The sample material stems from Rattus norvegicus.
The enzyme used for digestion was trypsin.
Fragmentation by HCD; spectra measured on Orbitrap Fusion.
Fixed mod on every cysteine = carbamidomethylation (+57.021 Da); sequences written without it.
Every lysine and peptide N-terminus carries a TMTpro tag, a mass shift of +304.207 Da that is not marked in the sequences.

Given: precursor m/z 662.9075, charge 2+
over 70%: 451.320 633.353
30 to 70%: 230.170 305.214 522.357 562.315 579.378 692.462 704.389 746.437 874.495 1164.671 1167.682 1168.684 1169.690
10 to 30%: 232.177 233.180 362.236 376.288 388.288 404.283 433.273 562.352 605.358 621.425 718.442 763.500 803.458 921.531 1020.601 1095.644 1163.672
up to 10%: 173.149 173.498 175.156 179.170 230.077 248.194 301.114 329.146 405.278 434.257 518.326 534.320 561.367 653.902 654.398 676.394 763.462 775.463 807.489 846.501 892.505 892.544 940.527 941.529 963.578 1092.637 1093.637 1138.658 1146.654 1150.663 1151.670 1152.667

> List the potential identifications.
GAEALQK [99%]

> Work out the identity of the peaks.
451.32 -> y1 | 579.38 -> y2 | 692.46 -> y3 | 763.50 -> y4 | 892.54 -> y5 | 963.58 -> y6 | 362.24 -> b1 | 433.27 -> b2 | 562.32 -> b3 | 633.35 -> b4 | 746.44 -> b5 | 874.50 -> b6 | 561.37 -> y2-H2O | 562.35 -> y2-NH3 | 405.28 -> a2 | 534.32 -> a3 | 605.36 -> a4 | 718.44 -> a5 | 846.50 -> a6 | 653.90 -> p-H2O(2+) | 654.40 -> p-NH3(2+) | 305.21 -> whole tag

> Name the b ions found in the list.
b1, b2, b3, b4, b5 and b6.

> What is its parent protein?
Plasma membrane calcium-transporting ATPase 3 (Atp2b3, Q64568), residues 42 to 48.

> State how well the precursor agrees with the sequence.
The calculated m/z comes out at 662.9076, for an error of -0.2 ppm.

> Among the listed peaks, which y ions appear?
y1, y2, y3, y4, y5 and y6.